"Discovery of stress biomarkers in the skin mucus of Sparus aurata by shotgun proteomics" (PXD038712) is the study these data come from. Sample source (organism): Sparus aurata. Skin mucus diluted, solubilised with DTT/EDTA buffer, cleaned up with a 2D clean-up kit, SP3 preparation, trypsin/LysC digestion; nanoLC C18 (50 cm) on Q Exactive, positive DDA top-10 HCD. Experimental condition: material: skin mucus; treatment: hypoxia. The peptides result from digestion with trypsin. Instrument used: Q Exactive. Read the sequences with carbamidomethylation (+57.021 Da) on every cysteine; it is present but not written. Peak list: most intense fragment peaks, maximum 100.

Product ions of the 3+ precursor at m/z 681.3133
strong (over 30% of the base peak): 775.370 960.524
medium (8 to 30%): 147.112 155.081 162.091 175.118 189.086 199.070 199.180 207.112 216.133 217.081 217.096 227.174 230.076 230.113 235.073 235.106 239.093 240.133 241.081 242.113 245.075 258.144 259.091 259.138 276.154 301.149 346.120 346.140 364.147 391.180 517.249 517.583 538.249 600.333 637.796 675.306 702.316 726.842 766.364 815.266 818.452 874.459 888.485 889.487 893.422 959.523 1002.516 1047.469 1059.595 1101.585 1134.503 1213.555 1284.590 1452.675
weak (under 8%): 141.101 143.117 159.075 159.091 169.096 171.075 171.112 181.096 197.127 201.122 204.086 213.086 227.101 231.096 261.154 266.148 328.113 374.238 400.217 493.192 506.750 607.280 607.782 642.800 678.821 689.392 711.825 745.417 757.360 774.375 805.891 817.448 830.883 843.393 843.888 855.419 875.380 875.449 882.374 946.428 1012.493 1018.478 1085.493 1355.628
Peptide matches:
1) FSEEPPAAGASSHVHFDEK (99%)
PTMs: none; Theoretical neutral mass: 2040.9177 Da; Precursor mass error: +0.2 ppm; Cleavages seen: 14 of 18; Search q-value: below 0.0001; From protein: Adipose secreted signaling protein (ADISSP, A0A671TUW4); Organism: Sparus aurata; Order not shown by the fragments: F1-S2, G9-A10, S11-H13
Explained peaks: 147.112 y(1), 207.112 a(2), 217.096 b(2)-18, 235.106 b(2), 240.133 int(PAA), 258.144 y(2)-18, 266.148 int(PPA), 276.154 y(2), 346.140 b(3)-18, 364.147 b(3), 391.180 y(3), 493.192 b(4), 538.249 y(4), 607.280 y(11)^2+, 607.782 y(11)^2+ 13C, 642.800 y(12)^2+, 675.306 y(5), 726.842 y(14)^2+, 766.364 y(15)-18^2+, 774.375 y(6), 775.370 y(15)^2+, 830.883 y(16)-18^2+, 893.422 y(7)-18, 1085.493 y(9), 1213.555 y(11), 1284.590 y(12), 1355.628 y(13), 1452.675 y(14)
Another precursor seems to contribute: ILSTACDPELGGK, charge 2, m/z 680.84; its peaks: 227.174 b(2), 261.154 y(3), 374.238 y(4), 600.333 y(6), 946.428 y(9), 1047.469 y(10), 1134.503 y(11)